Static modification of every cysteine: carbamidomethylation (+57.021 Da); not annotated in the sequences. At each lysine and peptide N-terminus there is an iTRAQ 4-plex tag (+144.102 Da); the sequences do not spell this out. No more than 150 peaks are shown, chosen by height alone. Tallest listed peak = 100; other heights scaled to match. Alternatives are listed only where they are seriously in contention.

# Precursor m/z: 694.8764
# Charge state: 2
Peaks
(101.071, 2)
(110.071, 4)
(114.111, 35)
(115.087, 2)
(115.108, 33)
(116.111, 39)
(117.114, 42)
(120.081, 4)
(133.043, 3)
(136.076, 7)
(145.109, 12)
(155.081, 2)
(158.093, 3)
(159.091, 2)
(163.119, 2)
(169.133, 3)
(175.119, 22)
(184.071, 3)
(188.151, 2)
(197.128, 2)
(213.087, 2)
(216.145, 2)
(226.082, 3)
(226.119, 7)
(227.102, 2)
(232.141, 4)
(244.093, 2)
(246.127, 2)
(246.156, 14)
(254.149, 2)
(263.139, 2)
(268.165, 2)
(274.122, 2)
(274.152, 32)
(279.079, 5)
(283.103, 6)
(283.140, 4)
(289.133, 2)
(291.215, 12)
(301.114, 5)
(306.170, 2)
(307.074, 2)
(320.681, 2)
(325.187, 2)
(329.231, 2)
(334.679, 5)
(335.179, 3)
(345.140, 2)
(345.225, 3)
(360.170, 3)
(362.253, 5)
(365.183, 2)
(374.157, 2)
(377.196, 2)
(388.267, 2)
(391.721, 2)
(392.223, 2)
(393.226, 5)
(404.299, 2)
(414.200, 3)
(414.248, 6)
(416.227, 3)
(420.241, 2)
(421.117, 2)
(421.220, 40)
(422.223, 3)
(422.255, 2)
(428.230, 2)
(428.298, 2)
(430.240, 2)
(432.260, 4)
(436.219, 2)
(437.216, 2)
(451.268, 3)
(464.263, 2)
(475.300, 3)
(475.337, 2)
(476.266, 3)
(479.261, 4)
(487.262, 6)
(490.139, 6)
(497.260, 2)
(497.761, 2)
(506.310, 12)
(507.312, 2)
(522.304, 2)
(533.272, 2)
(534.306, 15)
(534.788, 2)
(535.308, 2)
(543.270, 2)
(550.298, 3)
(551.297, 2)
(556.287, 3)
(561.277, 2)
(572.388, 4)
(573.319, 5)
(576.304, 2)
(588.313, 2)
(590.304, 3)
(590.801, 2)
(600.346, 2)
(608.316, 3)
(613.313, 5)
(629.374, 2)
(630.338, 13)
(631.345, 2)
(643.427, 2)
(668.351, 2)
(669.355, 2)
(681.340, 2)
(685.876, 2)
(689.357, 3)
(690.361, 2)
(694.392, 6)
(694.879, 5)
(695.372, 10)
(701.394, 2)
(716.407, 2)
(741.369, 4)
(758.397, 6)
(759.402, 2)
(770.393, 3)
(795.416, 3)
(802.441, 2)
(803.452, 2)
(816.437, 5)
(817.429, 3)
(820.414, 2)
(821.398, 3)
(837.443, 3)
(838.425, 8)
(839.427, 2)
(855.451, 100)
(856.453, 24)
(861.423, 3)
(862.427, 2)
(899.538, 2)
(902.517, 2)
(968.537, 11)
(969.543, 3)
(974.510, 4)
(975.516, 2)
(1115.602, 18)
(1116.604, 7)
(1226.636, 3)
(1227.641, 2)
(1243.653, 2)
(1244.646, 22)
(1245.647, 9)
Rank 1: EFLPQGPVAMR
Probability: 99%
Modified residues: only the fixed ones
Elemental formula: C60[13C]3H101N16[15N]O16S
Precursor mass error: -1.5 ppm
Explained intensity: 66%
Bonds covered: 9 of 10
Observed mass: 1387.738 Da
Assignments: 175.119 = y1, 377.196 = y3, 476.266 = y4, 573.319 = y5, 630.338 = y6, 758.397 = y7, 855.451 = y8, 428.230 = y8++, 968.537 = y9, 1115.602 = y10, 274.152 = b1, 421.220 = b2, 534.306 = b3, 816.437 = b6, 158.093 = y1-NH3, 289.133 = y2-NH3, 360.170 = y3-NH3, 556.287 = y5-NH3, 613.313 = y6-NH3, 741.369 = y7-NH3, 838.425 = y8-NH3, 246.156 = a1, 393.226 = a2, 506.310 = a3, 685.876 = prec-H2O++, 694.879 = prec++, 155.081 = internal-GP, 169.133 = internal-PV-CO, 197.128 = internal-PV, 226.119 = internal-PQ, 254.149 = internal-GPV, 268.165 = internal-PVA, 283.140 = internal-PQG, 325.187 = internal-GPVA, 479.261 = internal-PQGPV, 550.298 = internal-PQGPVA, 101.071 = imm Q, 120.081 = imm F, 145.109 = tag ion, 114.111 = reporter, 115.108 = reporter, 116.111 = reporter, 117.114 = reporter, 422.223 = b2 M+1, 507.312 = a3 M+1, 535.308 = b3 M+1, 551.297 = internal-PQGPVA M+1, 631.345 = y6 M+1, 759.402 = y7 M+1, 839.427 = y8-NH3 M+1, 856.453 = y8 M+1, 969.543 = y9 M+1, 1116.604 = y10 M+1

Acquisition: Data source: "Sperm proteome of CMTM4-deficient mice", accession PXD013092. Sample: Mus musculus. The sample: material: sperm; itraq mix: Cmtm4 knockout and wild type. Digested with trypsin. The data come from Q Exactive.